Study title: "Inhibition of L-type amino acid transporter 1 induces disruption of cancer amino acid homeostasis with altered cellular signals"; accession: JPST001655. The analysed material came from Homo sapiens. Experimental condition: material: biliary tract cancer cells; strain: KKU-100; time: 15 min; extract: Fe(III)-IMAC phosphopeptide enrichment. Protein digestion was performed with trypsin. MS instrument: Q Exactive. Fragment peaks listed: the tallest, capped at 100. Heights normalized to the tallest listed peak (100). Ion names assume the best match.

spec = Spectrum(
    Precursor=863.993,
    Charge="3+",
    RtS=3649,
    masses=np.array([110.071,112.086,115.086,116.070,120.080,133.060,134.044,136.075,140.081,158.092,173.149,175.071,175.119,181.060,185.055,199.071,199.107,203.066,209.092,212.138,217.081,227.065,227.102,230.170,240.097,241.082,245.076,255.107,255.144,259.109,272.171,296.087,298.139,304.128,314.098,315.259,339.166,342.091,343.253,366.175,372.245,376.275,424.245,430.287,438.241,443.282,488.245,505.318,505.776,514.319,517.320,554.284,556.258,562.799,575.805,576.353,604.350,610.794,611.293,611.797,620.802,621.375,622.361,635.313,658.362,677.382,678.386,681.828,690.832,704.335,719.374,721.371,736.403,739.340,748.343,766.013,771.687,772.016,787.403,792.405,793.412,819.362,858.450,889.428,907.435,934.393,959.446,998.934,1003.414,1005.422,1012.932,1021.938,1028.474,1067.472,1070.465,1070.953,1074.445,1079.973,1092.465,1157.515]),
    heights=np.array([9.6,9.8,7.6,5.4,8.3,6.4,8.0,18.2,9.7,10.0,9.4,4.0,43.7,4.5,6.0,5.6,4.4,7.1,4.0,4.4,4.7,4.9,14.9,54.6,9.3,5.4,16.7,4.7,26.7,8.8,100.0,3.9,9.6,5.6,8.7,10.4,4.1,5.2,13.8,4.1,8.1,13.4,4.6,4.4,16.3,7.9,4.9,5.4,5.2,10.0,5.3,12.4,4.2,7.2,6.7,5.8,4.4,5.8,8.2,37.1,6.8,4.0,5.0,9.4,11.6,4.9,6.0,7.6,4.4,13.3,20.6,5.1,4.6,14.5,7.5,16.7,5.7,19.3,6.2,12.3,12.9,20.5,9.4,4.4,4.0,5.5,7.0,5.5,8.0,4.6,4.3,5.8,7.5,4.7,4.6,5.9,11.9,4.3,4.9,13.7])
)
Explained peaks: 175.119: y1 +R | 272.171: y2 +P | 488.245: y4 +SE | 635.313: y5 +F | 343.253: b1 +[TMT6plex]-L | 430.287: b2 +S | 517.320: b3 +S | 604.350: b4 +S | 719.374: b5 +D | 438.241: b6++ +R | 158.092: y1-NH3 | 255.144: y2-NH3 | 704.335: y6-H3PO4 | 819.362: y7-H3PO4 | 934.393: y8-H3PO4 | 858.450: b6-NH3 | 554.284: b8-H3PO4++ | 611.797: b9-H3PO4++ | 315.259: a1 | 576.353: a4 | 112.086: imm. R-NH3 | 120.080: imm. F | 136.075: imm. Y | 230.170: cleaved tag
Sequence: [TMT6plex]-LSSSDRYS[Phospho]DAS[Phospho]DDS[Phospho]FSEPR
Match probability: 98%
PTMs: a TMT 6/10/11-plex tag on the N-terminus, phosphorylation on S8, phosphorylation on S11 and phosphorylation on S14; Chemical formula: C94[13C]4H152N26[15N]O49P3; Calculated monoisotopic mass: 2588.9550 Da; Explained intensity: 46%; Backbone bonds with an ion: 10 of 18; Protein: CTP synthase 2 (CTPS2, Q9NRF8); Residues: 561-579; Species: Homo sapiens; Neutral mass: 2588.957 Da; Residues the ladder does not order: Y7-S14, S16-E17